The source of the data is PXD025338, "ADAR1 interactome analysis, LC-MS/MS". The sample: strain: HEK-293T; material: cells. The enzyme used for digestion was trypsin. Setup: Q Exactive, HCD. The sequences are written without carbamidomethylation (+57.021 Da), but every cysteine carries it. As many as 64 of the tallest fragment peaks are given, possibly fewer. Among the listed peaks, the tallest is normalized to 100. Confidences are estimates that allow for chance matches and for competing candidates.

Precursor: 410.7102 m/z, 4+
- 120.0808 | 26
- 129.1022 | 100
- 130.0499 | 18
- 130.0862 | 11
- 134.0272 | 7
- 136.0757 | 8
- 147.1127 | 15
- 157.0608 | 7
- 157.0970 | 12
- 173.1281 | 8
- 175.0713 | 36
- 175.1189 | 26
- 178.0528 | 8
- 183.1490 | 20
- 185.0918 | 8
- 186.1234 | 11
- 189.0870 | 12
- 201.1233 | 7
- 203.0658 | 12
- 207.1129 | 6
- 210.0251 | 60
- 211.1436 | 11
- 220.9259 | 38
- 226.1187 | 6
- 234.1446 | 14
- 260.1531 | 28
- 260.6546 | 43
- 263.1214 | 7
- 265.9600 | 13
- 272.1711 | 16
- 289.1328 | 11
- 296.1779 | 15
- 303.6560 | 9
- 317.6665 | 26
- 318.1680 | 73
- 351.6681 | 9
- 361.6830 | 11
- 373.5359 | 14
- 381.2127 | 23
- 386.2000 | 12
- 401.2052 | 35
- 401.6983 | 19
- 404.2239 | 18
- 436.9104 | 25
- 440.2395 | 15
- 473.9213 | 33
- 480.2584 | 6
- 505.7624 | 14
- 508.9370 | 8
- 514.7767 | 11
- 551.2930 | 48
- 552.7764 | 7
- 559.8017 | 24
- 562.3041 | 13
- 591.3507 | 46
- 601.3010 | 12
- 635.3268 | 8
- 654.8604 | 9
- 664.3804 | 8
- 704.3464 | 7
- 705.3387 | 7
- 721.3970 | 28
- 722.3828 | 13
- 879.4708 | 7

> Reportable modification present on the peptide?
Modifications to report: none.

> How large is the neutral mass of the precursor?
The expression (m/z − 1.00728) × 4 evaluates to 1638.812 Da.

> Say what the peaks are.
- 147.1127: y1
- 234.1446: y2
- 381.2127: y3
- 591.3507: y5
- 296.1779: y5 2+
- 879.4708: y7
- 440.2395: y7 2+
- 505.7624: y8 2+
- 562.3041: y9 2+
- 654.8604: y11 2+
- 436.9104: y11 3+
- 508.9370: y13 3+
- 203.0658: b2
- 129.1022: y1-H2O
- 130.0862: y1-NH3
- 175.0713: a2
- 120.0808: immonium F

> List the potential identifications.
#1 DSEGKLMCKPIFSK | 99%

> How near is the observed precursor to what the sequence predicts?
The deviation from the calculated m/z of 410.7100 is +0.5 ppm.

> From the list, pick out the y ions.
y1, y2, y3, y5, y7, y8, y9, y11 and y13.